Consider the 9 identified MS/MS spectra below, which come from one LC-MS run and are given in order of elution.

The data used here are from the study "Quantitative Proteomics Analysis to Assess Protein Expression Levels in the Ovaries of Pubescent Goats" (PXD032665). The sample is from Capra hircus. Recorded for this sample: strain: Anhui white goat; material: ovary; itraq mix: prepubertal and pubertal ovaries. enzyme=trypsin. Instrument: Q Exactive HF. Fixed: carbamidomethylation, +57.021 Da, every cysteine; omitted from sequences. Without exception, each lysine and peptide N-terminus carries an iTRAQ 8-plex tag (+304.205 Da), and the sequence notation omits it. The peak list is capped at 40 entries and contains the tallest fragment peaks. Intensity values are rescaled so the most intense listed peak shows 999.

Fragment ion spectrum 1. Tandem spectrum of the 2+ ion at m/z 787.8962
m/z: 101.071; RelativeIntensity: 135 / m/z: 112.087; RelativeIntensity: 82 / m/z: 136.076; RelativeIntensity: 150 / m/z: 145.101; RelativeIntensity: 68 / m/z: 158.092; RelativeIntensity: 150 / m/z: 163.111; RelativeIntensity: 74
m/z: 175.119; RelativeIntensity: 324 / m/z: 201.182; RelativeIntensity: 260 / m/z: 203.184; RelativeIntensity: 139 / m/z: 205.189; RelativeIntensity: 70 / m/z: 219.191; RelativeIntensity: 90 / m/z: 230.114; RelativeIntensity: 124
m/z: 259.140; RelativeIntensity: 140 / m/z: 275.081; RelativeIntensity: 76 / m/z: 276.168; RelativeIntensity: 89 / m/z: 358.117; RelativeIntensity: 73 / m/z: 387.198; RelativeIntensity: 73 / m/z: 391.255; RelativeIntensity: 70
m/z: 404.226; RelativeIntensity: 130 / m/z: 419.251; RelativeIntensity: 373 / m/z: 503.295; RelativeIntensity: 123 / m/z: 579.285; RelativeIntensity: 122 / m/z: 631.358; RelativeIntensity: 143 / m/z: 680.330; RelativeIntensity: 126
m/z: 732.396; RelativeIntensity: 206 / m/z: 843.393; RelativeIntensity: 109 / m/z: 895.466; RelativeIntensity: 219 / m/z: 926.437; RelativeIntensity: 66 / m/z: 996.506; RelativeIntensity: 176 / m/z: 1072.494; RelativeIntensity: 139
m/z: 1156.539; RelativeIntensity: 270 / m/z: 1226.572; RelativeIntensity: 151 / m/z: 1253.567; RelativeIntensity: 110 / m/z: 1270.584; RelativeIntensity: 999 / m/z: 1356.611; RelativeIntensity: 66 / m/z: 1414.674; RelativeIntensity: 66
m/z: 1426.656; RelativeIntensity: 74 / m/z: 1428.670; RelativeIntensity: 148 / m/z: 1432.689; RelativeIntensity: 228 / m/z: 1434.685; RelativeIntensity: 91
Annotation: imm. Q 101.071, imm. R-NH3 112.087, imm. Y 136.076, y1-NH3 158.092, y1 175.119, internal-TQ 230.114, y2-NH3 259.140, y2 276.168, y3-NH3 387.198, a1 391.255, y3 404.226, b1 419.251, y4 503.295, b2 579.285, y5 631.358, b3 680.330, y6 732.396, b4 843.393, y7 895.466, b5-H2O 926.437, y8 996.506, b6 1072.494, y9 1156.539
ID: NCTYTQVQTR
Probability: 99%
Alternative assignments: none found

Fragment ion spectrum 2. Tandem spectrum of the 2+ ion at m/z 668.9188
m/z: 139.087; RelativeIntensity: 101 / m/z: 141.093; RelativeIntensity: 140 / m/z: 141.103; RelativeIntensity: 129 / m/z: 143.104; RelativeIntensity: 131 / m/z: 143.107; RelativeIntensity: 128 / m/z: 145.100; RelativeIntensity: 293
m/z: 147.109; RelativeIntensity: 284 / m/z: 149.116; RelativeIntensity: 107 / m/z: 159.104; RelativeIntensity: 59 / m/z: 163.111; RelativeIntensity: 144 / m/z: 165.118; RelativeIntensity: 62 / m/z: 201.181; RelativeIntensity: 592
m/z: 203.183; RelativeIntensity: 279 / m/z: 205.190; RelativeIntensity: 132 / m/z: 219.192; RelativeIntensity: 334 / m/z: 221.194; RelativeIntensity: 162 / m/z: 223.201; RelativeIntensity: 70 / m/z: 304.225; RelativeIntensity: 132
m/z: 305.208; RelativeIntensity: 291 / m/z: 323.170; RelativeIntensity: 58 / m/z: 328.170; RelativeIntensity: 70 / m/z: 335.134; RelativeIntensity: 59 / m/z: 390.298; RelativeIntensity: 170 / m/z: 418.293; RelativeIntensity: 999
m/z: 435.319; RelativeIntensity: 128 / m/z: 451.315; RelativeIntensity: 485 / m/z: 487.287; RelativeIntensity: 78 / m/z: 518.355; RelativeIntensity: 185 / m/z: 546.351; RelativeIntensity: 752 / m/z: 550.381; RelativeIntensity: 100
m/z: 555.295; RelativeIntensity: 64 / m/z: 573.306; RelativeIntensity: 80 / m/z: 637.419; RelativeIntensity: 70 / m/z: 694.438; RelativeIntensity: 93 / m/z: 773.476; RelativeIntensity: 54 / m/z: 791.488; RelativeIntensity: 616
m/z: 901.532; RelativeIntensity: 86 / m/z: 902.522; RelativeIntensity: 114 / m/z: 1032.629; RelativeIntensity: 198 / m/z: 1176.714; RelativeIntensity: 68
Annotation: tag ion 305.208, a1 390.298, b1 418.293, y1 451.315, a2 518.355, b2 546.351, y2 550.381, y3 637.419, y4 694.438, y5-H2O 773.476, y5 791.488, y6-H2O 901.532, y6-NH3 902.522
ID: LQPGSVK
Probability: 99%
Alternative assignments: none found

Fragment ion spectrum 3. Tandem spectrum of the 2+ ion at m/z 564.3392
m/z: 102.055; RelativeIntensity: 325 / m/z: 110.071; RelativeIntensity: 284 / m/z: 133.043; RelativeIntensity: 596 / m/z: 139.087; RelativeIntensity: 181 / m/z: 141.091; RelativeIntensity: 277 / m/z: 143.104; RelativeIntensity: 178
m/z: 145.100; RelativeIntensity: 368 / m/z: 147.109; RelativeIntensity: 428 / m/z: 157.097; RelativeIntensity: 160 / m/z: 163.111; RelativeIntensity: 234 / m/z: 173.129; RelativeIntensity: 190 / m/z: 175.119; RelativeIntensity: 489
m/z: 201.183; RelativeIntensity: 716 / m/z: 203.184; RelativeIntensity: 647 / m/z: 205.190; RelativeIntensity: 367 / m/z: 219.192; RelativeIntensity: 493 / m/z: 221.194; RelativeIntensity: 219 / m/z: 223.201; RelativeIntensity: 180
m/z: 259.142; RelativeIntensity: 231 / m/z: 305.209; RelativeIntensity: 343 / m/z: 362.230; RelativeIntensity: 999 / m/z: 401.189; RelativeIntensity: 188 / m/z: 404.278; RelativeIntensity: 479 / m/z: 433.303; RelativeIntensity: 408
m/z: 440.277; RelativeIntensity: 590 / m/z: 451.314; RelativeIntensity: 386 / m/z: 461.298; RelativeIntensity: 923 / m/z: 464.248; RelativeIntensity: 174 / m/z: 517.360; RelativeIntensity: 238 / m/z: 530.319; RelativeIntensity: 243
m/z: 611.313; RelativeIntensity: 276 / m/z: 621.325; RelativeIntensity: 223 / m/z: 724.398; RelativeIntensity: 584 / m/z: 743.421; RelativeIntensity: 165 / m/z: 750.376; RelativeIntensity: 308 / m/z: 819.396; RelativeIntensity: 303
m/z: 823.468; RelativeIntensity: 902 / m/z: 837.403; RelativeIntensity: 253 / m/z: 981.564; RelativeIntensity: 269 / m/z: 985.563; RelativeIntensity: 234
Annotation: y1 175.119, y2-NH3 259.142, b1 404.278, y4 464.248, b2 517.360, y5 611.313, y6 724.398
ID: VLFTSTR
Probability: 95%
Alternative assignments: none found

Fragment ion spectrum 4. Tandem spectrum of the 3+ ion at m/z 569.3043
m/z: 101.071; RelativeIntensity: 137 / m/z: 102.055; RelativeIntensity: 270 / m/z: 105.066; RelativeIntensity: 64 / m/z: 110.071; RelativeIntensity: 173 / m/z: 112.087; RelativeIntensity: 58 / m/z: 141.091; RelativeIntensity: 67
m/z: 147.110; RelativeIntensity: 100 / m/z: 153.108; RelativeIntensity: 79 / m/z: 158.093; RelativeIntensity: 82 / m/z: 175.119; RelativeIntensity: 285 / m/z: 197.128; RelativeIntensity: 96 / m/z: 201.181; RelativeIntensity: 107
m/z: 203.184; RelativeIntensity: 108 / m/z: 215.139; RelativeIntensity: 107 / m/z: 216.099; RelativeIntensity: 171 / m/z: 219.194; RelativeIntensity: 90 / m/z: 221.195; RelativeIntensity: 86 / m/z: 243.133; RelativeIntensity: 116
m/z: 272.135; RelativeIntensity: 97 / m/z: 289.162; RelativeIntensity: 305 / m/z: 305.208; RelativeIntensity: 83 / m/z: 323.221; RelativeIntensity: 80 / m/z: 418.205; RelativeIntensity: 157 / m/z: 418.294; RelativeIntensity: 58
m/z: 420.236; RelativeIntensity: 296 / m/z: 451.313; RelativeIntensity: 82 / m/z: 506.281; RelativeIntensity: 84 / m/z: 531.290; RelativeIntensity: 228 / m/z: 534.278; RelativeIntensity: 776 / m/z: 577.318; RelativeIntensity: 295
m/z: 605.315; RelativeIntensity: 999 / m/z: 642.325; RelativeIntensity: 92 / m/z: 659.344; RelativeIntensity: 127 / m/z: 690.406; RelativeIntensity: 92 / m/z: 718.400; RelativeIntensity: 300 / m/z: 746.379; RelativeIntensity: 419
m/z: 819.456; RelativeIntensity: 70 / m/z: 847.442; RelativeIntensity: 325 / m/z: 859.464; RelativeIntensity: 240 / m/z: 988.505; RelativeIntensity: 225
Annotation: imm. Q 101.071, imm. E 102.055, imm. R-NH3 112.087, y1-NH3 158.093, y1 175.119, internal-LE-CO 215.139, internal-SQ 216.099, internal-LE 243.133, y2-NH3 272.135, y2 289.162, y3 418.205, b1 420.236, a2 506.281, y4 531.290, b2 534.278, a3 577.318, b3 605.315, y5-NH3 642.325, y5 659.344, a4 690.406, b4 718.400, y6 746.379, a5 819.456, b5 847.442, y7 859.464, y8 988.505
ID: DNALELSQLENR
Probability: 99%
Alternative assignments: none found

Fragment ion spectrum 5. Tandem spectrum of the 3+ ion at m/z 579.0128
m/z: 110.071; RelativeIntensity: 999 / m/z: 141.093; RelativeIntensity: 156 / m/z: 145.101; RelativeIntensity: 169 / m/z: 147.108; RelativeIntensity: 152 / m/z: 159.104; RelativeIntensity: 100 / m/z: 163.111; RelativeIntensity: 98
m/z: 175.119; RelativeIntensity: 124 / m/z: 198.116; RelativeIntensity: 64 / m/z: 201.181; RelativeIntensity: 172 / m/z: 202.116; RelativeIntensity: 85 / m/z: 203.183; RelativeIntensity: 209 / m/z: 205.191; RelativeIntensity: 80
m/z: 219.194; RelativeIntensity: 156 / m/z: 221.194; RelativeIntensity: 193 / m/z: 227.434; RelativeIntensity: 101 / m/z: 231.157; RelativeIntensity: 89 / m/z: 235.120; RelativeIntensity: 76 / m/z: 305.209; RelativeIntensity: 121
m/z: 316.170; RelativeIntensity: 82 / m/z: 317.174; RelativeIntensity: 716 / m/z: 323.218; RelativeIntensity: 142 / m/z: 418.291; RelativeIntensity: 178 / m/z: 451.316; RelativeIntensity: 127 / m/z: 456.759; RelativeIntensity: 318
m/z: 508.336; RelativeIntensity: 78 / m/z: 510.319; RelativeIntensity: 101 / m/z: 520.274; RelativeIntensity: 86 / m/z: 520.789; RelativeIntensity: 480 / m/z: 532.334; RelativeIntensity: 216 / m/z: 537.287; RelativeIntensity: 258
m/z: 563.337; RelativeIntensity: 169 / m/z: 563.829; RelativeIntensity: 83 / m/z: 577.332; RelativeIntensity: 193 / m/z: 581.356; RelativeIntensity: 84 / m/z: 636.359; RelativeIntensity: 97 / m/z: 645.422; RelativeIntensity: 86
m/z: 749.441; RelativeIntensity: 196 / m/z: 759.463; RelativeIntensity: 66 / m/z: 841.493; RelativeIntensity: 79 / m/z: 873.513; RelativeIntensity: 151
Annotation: imm. H 110.071, y1 175.119, tag ion 305.209, b1 418.291, b3 532.334, y4 537.287, y5 636.359, b4 645.422, y6 749.441, b5 759.463, b6 873.513
ID: LGGINNILVPHQR
Probability: 99%
Alternative assignments: none found

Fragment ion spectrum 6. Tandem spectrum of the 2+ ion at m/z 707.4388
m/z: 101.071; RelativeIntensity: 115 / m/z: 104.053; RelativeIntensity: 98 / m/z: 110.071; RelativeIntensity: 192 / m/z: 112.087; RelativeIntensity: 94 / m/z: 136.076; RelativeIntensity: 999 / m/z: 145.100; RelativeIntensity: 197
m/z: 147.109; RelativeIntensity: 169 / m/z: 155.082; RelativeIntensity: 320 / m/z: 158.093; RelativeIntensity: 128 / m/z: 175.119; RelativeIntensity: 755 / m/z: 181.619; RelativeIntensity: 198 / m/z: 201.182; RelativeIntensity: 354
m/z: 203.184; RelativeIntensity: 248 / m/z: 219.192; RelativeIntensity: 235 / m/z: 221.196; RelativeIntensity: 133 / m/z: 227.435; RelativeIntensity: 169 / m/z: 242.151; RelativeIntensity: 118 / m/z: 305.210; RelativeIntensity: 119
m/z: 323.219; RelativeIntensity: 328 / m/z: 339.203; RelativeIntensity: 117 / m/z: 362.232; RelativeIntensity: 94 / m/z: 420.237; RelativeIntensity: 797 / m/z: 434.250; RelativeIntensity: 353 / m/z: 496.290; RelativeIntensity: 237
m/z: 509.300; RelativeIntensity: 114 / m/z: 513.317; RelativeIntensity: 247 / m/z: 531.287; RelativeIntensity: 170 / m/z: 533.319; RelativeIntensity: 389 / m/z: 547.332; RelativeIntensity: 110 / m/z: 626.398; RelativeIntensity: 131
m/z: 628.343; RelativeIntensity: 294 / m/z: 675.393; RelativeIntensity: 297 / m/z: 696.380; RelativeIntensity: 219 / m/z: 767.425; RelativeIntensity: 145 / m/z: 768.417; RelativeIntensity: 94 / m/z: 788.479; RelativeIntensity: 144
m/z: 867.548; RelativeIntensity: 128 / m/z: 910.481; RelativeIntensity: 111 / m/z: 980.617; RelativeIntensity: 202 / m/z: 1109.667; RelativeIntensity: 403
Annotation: imm. Q 101.071, imm. R-NH3 112.087, y1-NH3 158.093, y1 175.119, tag ion 305.210, internal-PLQ 339.203, b1 434.250, y4-NH3 496.290, y4 513.317, b2 547.332, y5 626.398, b3 675.393, b4 788.479, y7 867.548, y8 980.617
ID: EIQIIPLQR
Probability: 99%
Alternative assignments: none found

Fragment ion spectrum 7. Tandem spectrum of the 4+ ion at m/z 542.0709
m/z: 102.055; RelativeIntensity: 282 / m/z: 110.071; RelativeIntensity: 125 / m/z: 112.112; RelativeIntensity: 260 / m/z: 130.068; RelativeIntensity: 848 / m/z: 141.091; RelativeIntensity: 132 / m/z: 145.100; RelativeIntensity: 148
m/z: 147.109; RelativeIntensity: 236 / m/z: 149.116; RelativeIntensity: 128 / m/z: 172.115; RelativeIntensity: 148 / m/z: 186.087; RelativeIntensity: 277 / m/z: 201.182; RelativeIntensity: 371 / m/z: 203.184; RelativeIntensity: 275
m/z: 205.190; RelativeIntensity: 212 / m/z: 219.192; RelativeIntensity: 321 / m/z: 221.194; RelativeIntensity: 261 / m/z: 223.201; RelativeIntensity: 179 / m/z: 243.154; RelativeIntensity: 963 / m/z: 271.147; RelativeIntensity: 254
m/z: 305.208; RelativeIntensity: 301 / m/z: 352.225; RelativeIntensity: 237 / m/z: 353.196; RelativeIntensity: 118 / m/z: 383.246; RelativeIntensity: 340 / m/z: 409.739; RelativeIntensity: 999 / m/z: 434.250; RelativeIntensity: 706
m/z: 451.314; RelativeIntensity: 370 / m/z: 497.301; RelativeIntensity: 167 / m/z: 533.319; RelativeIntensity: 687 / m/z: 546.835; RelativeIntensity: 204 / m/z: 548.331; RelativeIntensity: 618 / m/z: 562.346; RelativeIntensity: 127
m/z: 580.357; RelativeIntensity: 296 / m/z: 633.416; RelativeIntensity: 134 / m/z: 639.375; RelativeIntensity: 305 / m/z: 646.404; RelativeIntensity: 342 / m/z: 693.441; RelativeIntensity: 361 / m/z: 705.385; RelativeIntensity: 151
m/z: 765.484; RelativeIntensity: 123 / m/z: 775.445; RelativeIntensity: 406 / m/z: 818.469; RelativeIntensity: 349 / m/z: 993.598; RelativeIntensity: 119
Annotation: imm. E 102.055, tag ion 305.208, y4²⁺ 383.246, b1 434.250, y6²⁺ 497.301, b2 533.319, y7²⁺ 546.835, y9²⁺ 639.375, b3 646.404, y4 765.484, b4 775.445, y6 993.598
ID: EVLELGQVLDTGKR
Probability: 99%
Alternative assignments: none found

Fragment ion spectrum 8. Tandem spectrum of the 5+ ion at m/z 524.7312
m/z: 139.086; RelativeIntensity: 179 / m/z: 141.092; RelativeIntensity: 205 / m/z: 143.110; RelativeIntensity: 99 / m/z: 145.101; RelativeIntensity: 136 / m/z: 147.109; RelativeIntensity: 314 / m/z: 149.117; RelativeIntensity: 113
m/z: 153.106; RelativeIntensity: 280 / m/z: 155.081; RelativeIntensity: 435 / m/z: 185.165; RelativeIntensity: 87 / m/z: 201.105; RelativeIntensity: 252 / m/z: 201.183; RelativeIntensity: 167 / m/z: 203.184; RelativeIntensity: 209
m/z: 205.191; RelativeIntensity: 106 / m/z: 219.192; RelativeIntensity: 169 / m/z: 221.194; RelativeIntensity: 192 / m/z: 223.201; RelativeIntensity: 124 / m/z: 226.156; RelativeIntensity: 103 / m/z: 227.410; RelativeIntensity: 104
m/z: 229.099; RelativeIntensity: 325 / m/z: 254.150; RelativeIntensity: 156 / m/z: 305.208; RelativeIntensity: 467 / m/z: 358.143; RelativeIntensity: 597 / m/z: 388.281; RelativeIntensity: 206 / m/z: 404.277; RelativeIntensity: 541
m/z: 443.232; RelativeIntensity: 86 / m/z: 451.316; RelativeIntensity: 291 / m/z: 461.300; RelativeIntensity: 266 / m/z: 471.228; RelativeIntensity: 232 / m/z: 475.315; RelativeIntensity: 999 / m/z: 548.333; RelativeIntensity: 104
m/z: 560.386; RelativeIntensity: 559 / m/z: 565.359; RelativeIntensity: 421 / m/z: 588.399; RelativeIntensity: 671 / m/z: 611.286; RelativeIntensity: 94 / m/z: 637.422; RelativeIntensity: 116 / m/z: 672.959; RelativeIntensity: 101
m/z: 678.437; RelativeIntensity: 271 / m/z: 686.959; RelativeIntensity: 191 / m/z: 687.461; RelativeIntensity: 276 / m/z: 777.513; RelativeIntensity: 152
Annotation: internal-PG 155.081, internal-PM-CO 201.105, internal-PM 229.099, internal-PGV 254.150, tag ion 305.208, internal-PME 358.143, b1 404.277, y1 451.316, internal-PMEI 471.228, b2 475.315, y2-NH3 548.333, b5²⁺ 560.386, y2 565.359, b3 588.399, internal-PGVPME 611.286, b7²⁺ 637.422, y3 678.437, b8²⁺ 686.959, b4 687.461, y4 777.513
ID: VAIVKPGVPMEIVLNK
Probability: 99%
Alternative assignments: none found

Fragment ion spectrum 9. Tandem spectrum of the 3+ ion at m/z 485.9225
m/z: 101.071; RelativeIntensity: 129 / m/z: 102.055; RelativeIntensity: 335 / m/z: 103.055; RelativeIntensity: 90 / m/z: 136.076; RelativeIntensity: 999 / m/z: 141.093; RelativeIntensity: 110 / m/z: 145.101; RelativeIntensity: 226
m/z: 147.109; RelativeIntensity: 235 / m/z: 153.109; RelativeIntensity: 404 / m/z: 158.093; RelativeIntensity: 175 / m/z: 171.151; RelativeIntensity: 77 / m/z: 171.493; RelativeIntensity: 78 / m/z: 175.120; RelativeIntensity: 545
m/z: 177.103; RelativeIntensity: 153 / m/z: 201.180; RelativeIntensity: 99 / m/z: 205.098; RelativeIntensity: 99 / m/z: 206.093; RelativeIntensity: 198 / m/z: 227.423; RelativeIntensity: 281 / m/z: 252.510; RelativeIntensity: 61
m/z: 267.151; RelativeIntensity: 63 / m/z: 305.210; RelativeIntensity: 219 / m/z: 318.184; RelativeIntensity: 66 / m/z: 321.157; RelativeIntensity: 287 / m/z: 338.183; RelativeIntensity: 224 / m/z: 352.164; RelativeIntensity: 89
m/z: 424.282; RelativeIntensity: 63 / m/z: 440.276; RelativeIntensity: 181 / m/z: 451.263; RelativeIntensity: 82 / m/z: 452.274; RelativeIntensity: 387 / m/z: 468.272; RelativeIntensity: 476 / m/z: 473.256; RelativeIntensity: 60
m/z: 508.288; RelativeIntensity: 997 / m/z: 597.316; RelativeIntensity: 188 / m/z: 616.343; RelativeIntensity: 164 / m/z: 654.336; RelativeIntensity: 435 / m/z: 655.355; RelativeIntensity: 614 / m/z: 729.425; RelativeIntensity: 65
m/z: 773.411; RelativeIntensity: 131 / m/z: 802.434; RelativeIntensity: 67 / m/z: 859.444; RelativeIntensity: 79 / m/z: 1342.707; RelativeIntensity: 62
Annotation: imm. E 102.055, imm. Y 136.076, y1-NH3 158.093, y1 175.120, internal-GF-CO 177.103, internal-GF 205.098, tag ion 305.210, y2-NH3 321.157, y2 338.183, internal-GFF 352.164, a1 440.276, y3 451.263, b1 468.272, y4 508.288, b2 597.316, b3 654.336, y5 655.355, y6 802.434, y7 859.444
ID: YEGFFGLYR
Probability: 99%
Alternative assignments: none found